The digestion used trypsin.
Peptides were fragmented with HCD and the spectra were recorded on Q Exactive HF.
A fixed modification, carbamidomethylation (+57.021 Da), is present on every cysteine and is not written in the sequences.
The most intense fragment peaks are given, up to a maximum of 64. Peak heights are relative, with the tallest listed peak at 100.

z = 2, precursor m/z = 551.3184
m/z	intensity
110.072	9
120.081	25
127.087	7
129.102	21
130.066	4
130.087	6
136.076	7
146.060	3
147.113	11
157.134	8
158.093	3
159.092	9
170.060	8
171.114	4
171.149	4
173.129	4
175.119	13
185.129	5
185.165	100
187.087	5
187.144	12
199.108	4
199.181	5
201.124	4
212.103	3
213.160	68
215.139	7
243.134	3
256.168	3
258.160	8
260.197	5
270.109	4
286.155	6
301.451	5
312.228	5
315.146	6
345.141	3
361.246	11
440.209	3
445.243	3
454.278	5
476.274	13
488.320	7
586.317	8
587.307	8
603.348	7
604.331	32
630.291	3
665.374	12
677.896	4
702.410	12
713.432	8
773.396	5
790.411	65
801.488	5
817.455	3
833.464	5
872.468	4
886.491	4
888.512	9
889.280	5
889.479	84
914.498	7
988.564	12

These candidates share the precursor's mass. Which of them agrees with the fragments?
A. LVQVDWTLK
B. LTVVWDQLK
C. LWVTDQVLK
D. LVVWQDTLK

Candidate D, LVVWQDTLK.

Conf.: 0.99
Fragment ions: 129.102 y1-H2O | 130.087 y1-NH3 | 147.113 y1 | 159.092 W immonium | 185.165 a2 | 187.144 int. TL-CO | 213.160 b2 | 215.139 int. TL | 258.160 int. VW-CO | 260.197 y2 | 286.155 int. VW | 312.228 b3 | 315.146 int. WQ | 345.141 int. QDT | 361.246 y3 | 445.243 y7++ | 476.274 y4 | 586.317 y5-H2O | 587.307 y5-NH3 | 604.331 y5 | 790.411 y6 | 889.479 y7